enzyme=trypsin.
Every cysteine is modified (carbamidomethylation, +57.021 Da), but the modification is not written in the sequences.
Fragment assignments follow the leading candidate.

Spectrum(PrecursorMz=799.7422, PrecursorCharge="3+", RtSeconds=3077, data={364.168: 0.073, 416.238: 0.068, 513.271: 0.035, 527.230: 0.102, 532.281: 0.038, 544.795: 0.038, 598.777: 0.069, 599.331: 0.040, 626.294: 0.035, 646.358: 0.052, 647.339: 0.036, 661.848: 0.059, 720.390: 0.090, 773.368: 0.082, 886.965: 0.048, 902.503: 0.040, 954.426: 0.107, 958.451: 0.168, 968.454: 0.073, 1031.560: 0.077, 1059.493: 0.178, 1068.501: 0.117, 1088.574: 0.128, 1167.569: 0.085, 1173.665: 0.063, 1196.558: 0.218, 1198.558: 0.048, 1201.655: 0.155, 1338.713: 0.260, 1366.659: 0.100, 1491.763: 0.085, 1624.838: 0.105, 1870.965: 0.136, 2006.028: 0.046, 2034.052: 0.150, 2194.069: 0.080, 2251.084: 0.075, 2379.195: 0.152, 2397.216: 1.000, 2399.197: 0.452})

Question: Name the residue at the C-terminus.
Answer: Lysine, written K.

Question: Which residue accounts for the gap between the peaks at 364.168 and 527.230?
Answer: A residue mass of 163.063, that of tyrosine (Y), matches the observed gap of 163.062.

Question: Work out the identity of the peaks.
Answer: 364.168 y3, 527.230 y4, 626.294 y5, 773.368 y6, 958.451 y8, 1059.493 y9, 1196.558 y10, 598.777 y10++, 1366.659 y12, 647.339 b5, 416.238 b7++, 902.503 b8, 1031.560 b9, 1088.574 b10, 544.795 b10++, 1201.655 b11, 1338.713 b12, 720.390 b13++, 1624.838 b15, 1870.965 b17, 2034.052 b18, 2194.069 b19, 2251.084 b20, 1173.665 a11, 2397.216 p

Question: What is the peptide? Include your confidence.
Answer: RTELFIAAEGIHTGQFVYCGK - near certain, 99%

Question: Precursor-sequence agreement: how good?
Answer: The calculated m/z equals 799.7388; accordingly, the error equals +4.2 ppm.